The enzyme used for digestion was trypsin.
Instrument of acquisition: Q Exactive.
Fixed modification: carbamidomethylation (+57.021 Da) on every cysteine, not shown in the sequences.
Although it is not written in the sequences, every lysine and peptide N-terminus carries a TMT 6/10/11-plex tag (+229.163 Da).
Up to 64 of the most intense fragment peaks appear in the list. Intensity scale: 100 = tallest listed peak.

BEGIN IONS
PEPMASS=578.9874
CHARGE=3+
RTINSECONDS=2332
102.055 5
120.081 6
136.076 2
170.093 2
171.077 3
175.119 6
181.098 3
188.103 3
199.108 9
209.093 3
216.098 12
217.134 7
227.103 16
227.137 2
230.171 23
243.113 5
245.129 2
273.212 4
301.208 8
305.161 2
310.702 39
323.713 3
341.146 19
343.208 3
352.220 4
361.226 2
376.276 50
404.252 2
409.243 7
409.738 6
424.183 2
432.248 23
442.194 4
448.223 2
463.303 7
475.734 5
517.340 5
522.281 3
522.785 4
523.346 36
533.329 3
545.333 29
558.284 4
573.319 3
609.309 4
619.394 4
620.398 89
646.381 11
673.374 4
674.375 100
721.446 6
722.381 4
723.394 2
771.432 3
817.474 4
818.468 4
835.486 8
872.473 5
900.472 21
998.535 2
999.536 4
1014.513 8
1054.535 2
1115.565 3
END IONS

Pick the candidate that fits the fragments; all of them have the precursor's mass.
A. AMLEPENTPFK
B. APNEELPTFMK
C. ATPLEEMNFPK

AMLEPENTPFK, labeled A. Matched ions (b and y): 15 for A, 2 for B and 5 for C.

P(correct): 0.99
Peak annotations:
ion	m/z
b4	674.38
y3	620.40
y1	376.28
y3 2+	310.70
y2	523.35
b3	545.33
whole tag	230.17
b2	432.25
b6	900.47
internal-PEN	341.15
internal-EP	227.10
internal-NT	216.10
a4	646.38
internal-TP	199.11
b1	301.21
b7	1014.51
y5	835.49
y5-H2O 2+	409.24
internal-PF-CO	217.13
y4	721.45
imm F	120.08
y5-NH3 2+	409.74
imm E	102.06
a3	517.34
a6	872.47
y5-NH3	818.47
y5-H2O	817.47
internal-PENT	442.19
a1	273.21
y4-H2O 2+	352.22
y7-NH3 2+	522.79
internal-NT-CO	188.10
internal-TP-H2O	181.10
b8	1115.57
b5	771.43
precursor-NH3 3+	573.32
internal-EP-H2O	209.09
a2	404.25
y4 2+	361.23
internal-PF	245.13